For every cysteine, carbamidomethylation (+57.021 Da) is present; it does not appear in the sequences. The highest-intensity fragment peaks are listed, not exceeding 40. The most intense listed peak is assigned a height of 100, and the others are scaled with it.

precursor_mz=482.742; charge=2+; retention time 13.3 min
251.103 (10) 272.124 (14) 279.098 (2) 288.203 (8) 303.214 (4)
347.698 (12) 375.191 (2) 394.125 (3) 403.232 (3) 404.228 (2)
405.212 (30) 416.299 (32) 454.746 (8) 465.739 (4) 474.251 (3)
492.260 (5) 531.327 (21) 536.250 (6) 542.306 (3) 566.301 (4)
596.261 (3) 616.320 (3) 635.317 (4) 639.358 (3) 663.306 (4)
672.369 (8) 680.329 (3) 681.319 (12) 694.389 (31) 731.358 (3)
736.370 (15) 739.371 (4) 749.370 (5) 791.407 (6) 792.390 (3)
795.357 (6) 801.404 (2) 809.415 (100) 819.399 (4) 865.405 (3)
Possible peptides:
1. VETVDM(+15.99)VR | 0.90
Modified residues: oxidation on M6
Matched intensity: 9%
Bonds covered: 4 of 7
Organism: Myxococcus xanthus
Fragment matches: y4 at 536.250, y5 at 635.317, y6-CH4SO at 672.369, y6 at 736.370, y7 at 865.405

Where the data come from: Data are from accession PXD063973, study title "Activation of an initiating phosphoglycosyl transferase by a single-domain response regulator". Source organism: Myxococcus xanthus DK 1622. Conditions of this sample: strain: DK1622 background; material: cells. The proteins were cleaved with trypsin. Acquisition: HCD on Orbitrap Exploris 480.